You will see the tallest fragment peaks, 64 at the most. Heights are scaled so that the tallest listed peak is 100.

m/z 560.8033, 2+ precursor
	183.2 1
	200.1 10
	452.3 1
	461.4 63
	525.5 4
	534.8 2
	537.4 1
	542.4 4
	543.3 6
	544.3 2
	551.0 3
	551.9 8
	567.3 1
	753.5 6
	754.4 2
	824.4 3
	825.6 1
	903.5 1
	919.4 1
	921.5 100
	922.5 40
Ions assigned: 753.5 y7; 824.4 y8 +A; 921.5 y9 +P; 461.4 y9++; 525.5 y10++ +K; 200.1 b2 +AK; 903.5 y9-H2O; 183.2 b2-NH3; 551.9 parent-H2O++; 754.4 y7 M+1; 825.6 y8 M+1; 922.5 y9 M+1
Best candidate: AKPAGETATFK
ID confidence: firm
Theoretical neutral mass: 1119.5924 Da; Taxon: Haloferax volcanii; Precursor neutral mass: 1119.592 Da; Order not shown by the fragments: G5-K11

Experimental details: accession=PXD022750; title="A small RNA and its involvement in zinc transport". Species: Haloferax volcanii. Protein cleavage by trypsin. Run on LTQ Orbitrap Velos, fragmented with CID. Fragments were measured at unit resolution, so match them within 0.5 m/z.